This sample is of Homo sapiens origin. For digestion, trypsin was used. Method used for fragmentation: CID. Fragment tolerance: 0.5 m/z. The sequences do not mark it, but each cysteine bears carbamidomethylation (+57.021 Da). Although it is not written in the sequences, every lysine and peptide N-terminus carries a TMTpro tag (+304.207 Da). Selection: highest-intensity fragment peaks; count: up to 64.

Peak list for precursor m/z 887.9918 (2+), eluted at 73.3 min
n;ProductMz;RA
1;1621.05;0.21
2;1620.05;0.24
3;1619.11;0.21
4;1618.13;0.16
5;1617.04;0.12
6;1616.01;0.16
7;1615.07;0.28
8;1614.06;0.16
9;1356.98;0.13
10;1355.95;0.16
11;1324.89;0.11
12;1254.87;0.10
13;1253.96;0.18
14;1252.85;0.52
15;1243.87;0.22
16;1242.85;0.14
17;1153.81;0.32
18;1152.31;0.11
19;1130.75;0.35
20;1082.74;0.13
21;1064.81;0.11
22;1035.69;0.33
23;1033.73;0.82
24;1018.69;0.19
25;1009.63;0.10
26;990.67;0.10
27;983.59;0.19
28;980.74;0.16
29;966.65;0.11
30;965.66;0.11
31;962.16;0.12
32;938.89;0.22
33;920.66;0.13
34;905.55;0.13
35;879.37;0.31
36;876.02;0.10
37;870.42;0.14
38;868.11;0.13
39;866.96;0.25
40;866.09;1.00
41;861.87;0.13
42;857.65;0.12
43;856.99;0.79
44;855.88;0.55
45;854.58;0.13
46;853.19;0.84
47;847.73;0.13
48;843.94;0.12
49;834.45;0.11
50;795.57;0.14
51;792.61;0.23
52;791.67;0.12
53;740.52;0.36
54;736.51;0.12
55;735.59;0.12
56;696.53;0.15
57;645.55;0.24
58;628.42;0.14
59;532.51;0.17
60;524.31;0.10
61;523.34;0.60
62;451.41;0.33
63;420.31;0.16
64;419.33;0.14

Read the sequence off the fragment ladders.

A precursor at m/z 887.9918 with charge 2+ means a neutral mass of 1773.969 Da.

We read the y series from the C-terminus, starting from water plus a proton (19.018):
y1 451.41: +432.39 = K(+304.21)
y3 740.52: +289.11 = a gap (could be C(+57.02) + E, in either order)
y5 983.59: +243.07 = a gap (could be D + Q, or E + N, or G + W, or R + S, in either order)
y6 1130.75: +147.16 = F
y7 1243.87: +113.12 = L/I
MH+ exceeds the last y ion by 531.11, corresponding to a gap (could be A + R, or L/I + N, or Q + V, after taking off the terminal +304.21, in either order)

b series read N-terminus first; origin at a proton (1.007):
b1 419.33: +418.32 = N with the terminal +304.21
b2 532.51: +113.18 = L/I
b3 645.55: +113.04 = L/I
b4 792.61: +147.06 = F
b5 920.66: +128.05 = Q
b6 1035.69: +115.03 = D
b8 1324.89: +289.20 = a gap (could be C(+57.02) + E, in either order)
Remainder from the last b ion to MH+ minus water: 432.08 = K(+304.21)

Together the steps give NLLFQD<gap 289.20>K, with each open stretch written as its mass. Mass does not tell L from I, so L stands for either.

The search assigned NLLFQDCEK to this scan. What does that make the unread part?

289.20 Da is C[Carbamidomethyl]E, whose residues add up to 289.073.
Calculated mass 1773.958 Da; observed 1773.969 Da.

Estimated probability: 99%
Peak assignments: 419.33 b1, 451.41 y1, 532.51 b2, 628.42 b3-17, 645.55 b3, 740.52 y3, 792.61 b4, 879.37 p-18^2, 920.66 b5, 983.59 y5, 1018.69 b6-17, 1035.69 b6, 1130.75 y6, 1243.87 y7, 1324.89 b8